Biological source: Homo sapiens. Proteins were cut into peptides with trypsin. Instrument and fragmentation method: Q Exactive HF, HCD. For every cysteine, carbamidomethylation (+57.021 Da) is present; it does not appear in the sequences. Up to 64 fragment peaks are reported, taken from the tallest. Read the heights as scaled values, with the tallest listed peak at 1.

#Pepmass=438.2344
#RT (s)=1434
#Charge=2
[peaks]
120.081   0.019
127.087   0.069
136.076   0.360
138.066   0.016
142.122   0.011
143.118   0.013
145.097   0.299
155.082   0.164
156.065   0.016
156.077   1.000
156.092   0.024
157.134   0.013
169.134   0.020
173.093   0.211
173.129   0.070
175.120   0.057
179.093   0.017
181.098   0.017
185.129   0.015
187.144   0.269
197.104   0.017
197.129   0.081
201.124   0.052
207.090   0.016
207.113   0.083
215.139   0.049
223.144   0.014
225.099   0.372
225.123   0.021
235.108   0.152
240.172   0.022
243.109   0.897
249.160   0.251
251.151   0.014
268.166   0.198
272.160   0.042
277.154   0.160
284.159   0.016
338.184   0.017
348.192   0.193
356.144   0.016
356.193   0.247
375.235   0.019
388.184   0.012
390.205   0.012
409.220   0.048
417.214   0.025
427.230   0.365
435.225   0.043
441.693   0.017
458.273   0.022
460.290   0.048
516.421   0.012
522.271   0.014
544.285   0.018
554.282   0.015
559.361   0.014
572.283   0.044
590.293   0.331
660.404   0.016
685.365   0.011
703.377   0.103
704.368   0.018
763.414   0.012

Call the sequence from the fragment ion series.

For precursor m/z 438.2344 and charge 2+: neutral mass 874.454 Da.

Beginning at water plus a proton (19.018), read the y ions from the C-terminus:
y1 156.077: +137.059 = H
y2 243.109: +87.032 = S
y3 356.193: +113.084 = L/I
y4 427.230: +71.037 = A
y5 590.293: +163.063 = Y
y6 703.377: +113.084 = L/I
Going from the last y ion to the whole peptide (MH+): 172.08 = a gap consistent with A + T

Result: <gap 172.08>LYALSH, incomplete where a mass is shown. I and L are not distinguished.

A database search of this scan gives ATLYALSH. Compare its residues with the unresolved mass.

The gap of 172.08 is AT, calculated 172.085.
The whole peptide comes to 874.455 Da, against 874.454 measured.

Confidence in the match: 99%
Peaks accounted for: 156.08 = y1, 243.11 = y2, 356.19 = y3, 427.23 = y4, 590.29 = y5, 703.38 = y6, 173.09 = b2, 138.07 = y1-H2O, 225.10 = y2-H2O, 338.18 = y3-H2O, 409.22 = y4-H2O, 572.28 = y5-H2O, 685.37 = y6-H2O, 155.08 = b2-H2O, 268.17 = b3-H2O, 145.10 = a2, 157.13 = int. AL-CO, 173.13 = int. LS-CO, 185.13 = int. AL, 187.14 = int. TL-CO, 197.13 = int. TL-H2O, 201.12 = int. LS, 207.11 = int. YA-CO, 215.14 = int. TL, 235.11 = int. YA, 249.16 = int. LY-CO, 272.16 = int. ALS, 277.15 = int. LY, 348.19 = int. LYA, 435.23 = int. YALS, 136.08 = Imm-Y